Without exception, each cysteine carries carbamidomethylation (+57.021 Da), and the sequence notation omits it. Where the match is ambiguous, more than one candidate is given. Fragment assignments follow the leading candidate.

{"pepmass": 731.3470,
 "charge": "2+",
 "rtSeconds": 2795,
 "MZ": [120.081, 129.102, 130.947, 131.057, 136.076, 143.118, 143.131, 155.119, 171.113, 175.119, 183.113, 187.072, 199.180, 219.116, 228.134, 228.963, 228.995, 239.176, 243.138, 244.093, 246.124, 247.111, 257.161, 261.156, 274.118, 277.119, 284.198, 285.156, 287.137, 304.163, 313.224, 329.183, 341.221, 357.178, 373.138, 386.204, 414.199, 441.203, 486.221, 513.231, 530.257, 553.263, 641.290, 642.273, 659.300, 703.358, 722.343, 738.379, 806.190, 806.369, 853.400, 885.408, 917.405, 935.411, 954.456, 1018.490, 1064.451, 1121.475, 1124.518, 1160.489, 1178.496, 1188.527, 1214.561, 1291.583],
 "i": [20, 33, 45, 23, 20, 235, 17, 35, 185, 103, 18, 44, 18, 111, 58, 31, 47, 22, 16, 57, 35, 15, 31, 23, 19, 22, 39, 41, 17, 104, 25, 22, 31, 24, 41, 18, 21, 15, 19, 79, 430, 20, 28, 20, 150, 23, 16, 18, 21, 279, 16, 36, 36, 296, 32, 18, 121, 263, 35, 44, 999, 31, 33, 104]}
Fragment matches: y10 1178.496, y4 530.257, y7 935.411, y6 806.369, y9 1121.475, a2 143.118, b2 171.113, y5 659.300, y8 1064.451, y11 1291.583, y2 304.163, y1 175.119, y4-NH3 513.231, int(IGG) 228.134, int(GGE) 244.093, int(GE) 187.072, y10-H2O 1160.489, int(GGEE) 373.138, b3 284.198, y7-H2O 917.405, b4 341.221, y5-H2O 641.290, a4 313.224, int(IGGE) 357.178, int(EF) 277.119, y5-NH3 642.273, F immonium 120.081, y2-NH3 287.137, prec-H2O²⁺ 722.343
Assignment: GLIGGEEFEPEER, 99%
Chemical formula: C63H96N16O24 | Calculated monoisotopic mass: 1460.6783 Da | Error: +0.8 ppm | Bond coverage: 10 of 12 | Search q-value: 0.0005 | Neutral mass: 1460.679 Da | Order not shown by the fragments: G1-L2, P10-E11

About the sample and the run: Sample conditions: organism: Metallosphaera javensis and Candidatus Micrarchaeota ARM-1; material: whole cells; treatment: co-culture with symbiont ARM-1. The digestion used trypsin. Acquisition details: instrument Orbitrap Exploris 480, fragmentation HCD.